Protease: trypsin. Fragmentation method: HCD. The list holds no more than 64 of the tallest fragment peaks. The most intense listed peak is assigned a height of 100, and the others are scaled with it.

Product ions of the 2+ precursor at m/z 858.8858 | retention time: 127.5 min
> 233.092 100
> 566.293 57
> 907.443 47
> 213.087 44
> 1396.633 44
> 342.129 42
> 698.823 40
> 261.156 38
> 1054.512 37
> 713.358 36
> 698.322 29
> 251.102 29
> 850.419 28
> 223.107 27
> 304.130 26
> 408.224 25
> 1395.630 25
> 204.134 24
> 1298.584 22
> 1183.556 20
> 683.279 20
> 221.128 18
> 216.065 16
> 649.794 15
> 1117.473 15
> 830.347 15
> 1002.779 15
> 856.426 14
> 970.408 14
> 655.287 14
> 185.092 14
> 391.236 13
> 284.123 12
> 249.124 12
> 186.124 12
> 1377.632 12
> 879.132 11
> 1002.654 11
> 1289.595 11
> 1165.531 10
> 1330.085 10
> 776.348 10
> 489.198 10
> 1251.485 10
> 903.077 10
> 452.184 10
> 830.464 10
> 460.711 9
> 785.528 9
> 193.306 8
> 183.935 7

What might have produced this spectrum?
YSAPDEFGHFGTFGGK
Confidence: firm

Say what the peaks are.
{"204.134": "y2+", "261.156": "y3+", "408.224": "y4+", "566.293": "y6+", "713.358": "y7+", "850.419": "y8+", "907.443": "y9+", "1054.512": "y10+", "1183.556": "y11+", "1298.584": "y12+", "649.794": "y12++", "1395.630": "y13+", "698.322": "y13++", "251.102": "b2+", "655.287": "b12++", "186.124": "y2-H2O+", "1165.531": "y11-H2O+", "1377.632": "y13-H2O+", "233.092": "b2-H2O+", "304.130": "b3-H2O+", "223.107": "a2+", "185.092": "internal-PD-CO", "213.087": "internal-PD", "221.128": "internal-TF-CO", "249.124": "internal-TF", "284.123": "internal-APD", "342.129": "internal-PDE", "489.198": "internal-PDEF", "683.279": "internal-PDEFGH", "698.823": "y13++ M+1"}

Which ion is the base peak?
mz=233.092; ion=b2-H2O+; description=the first 2 residues (YS), charge 1+ after loss of water

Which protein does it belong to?
Tryptophan synthase beta chain (trpB-1, Q8KF11), residues 7 to 22.

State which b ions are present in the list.
b2 and b12.